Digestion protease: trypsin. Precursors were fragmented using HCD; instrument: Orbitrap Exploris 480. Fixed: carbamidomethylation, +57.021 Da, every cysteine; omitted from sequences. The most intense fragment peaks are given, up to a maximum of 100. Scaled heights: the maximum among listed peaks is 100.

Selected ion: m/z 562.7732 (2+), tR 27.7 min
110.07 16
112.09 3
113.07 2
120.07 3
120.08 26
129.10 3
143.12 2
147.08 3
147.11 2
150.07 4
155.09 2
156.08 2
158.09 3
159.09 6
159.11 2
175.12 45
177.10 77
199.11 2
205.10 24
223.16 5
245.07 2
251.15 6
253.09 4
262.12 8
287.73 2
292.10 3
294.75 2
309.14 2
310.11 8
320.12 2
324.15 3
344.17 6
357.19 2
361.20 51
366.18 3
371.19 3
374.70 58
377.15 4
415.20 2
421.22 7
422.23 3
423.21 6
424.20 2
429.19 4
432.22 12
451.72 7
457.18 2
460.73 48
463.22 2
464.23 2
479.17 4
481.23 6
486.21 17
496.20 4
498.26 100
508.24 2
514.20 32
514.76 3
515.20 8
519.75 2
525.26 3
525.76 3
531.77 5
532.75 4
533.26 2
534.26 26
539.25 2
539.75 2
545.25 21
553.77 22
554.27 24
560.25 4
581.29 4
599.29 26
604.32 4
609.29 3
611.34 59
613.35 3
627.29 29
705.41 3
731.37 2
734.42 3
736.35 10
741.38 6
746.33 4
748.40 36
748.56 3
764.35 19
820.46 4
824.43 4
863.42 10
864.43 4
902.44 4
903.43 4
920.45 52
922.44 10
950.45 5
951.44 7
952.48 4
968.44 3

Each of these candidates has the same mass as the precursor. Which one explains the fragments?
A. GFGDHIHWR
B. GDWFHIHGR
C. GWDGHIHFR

A
Totals of matched b and y ions: 16 for A, 3 for B and 2 for C.

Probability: 0.99
Interpreted peaks: 110.07 (immonium H), 112.09 (immonium R-NH3), 120.08 (immonium F), 158.09 (y1-NH3), 159.09 (immonium W), 175.12 (y1), 177.10 (a2), 205.10 (b2), 223.16 (HI-CO internal), 251.15 (HI internal), 253.09 (DH internal), 262.12 (b3), 310.11 (GDH internal), 320.12 (FGD internal), 324.15 (HW internal), 344.17 (y2-NH3), 361.20 (y2), 366.18 (DHI internal), 374.70 (y5(2+)), 377.15 (b4), 423.21 (y6-H2O(2+)), 432.22 (y6(2+)), 451.72 (y7-H2O(2+)), 457.18 (FGDH internal), 460.73 (y7(2+)), 481.23 (y3-NH3), 486.21 (a5), 496.20 (b5-H2O), 498.26 (y3), 514.20 (b5), 525.26 (y8-H2O(2+)), 525.76 (y8-H2O(2+) isotope), 534.26 (y8(2+)), 553.77 (precursor-H2O(2+)), 554.27 (precursor-H2O(2+) isotope), 599.29 (a6), 611.34 (y4), 627.29 (b6), 731.37 (y5-NH3), 746.33 (b7-H2O), 748.40 (y5), 764.35 (b7), 902.44 (y7-H2O), 920.45 (y7)